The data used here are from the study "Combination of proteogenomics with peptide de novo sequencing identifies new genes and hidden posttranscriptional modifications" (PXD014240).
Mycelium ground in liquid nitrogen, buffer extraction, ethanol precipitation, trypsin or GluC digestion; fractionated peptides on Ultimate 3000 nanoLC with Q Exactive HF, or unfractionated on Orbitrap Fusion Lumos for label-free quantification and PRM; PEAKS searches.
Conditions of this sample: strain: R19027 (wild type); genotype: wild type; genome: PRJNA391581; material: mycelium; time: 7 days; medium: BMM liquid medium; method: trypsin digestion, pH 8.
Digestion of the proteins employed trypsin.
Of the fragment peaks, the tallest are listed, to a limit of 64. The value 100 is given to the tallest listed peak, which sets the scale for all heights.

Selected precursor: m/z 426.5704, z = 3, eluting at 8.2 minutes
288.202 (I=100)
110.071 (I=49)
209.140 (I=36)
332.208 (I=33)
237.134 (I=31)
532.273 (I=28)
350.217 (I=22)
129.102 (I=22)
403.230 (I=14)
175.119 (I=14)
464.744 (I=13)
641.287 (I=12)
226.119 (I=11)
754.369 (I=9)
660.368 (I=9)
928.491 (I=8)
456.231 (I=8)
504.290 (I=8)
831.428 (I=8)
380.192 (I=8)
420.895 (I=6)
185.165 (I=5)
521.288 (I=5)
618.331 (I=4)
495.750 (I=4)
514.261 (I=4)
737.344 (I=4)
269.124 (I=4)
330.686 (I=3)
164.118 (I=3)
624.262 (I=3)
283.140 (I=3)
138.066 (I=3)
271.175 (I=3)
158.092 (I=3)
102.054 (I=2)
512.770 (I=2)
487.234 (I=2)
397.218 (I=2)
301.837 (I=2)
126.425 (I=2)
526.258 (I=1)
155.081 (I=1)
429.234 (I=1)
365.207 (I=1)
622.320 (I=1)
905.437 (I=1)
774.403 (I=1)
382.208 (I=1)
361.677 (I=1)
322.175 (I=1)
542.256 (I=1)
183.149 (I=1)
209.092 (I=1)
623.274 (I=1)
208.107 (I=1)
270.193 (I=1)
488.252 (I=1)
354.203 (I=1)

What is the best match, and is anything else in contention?
HVLPGNKEDIR [99%]

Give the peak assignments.
102.054 immonium E; 110.071 immonium H; 155.081 PG internal; 158.092 y1-NH3; 175.119 y1; 209.140 a2; 237.134 b2; 269.124 PGN internal; 270.193 y2-H2O; 271.175 y2-NH3; 288.202 y2; 322.175 y5-NH3++; 330.686 y5++; 332.208 b3-H2O; 350.217 b3; 365.207 b7-NH3++; 382.208 LPGN internal; 397.218 PGNK internal; 403.230 y3; 420.895 precursor-NH3+++; 429.234 b8-H2O++; 456.231 y8-NH3++; 464.744 y8++; 487.234 b9-NH3++; 495.750 b9++; 504.290 b5; 512.770 y9-NH3++; 514.261 y4-H2O; 521.288 y9++; 526.258 PGNKE internal; 532.273 y4; 618.331 b6; 641.287 PGNKED internal; 660.368 y5; 774.403 y6; 831.428 y7; 928.491 y8

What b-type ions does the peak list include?
b2, b3, b5, b6 and b9.

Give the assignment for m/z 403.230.
That's y3 at m/z 403.230, in other words the last 3 residues (DIR), charge 1+.

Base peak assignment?
m/z 288.202 is assigned as y2, that is, the last 2 residues (IR), charge 1+.

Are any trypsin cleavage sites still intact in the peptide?
The peptide has 1, after K7.